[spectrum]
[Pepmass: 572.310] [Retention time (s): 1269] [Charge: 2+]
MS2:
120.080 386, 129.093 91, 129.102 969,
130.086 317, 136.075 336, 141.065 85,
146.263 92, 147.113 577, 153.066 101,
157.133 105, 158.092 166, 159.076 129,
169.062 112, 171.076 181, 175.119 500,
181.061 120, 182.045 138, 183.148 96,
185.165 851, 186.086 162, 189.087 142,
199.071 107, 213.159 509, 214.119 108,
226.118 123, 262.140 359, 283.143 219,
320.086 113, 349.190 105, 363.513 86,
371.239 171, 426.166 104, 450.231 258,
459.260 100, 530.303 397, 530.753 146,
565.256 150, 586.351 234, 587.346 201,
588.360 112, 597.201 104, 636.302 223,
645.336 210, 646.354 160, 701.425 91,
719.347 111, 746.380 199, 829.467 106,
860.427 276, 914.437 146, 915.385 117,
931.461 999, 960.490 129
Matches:
1. VIANTDAGNIR [99%]
Modified residues: none | Molecular formula: C47H82N16O17 | Matched intensity: 36% | Backbone bonds with an ion: 7 of 10 | Measured neutral mass: 1142.605 Da | Order taken from the database: V1-I2, G8-I10
Peaks accounted for:
931.461: y9
185.165: a2
213.159: b2
175.119: y1
530.303: y5
860.427: y8
645.336: y6
746.380: y7
158.092: y1-NH3
914.437: y9-NH3
459.260: y4

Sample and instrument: Organism: Arabidopsis thaliana. Cleavage enzyme: trypsin. The instrument was Orbitrap Exploris 480, and the fragmentation method was HCD.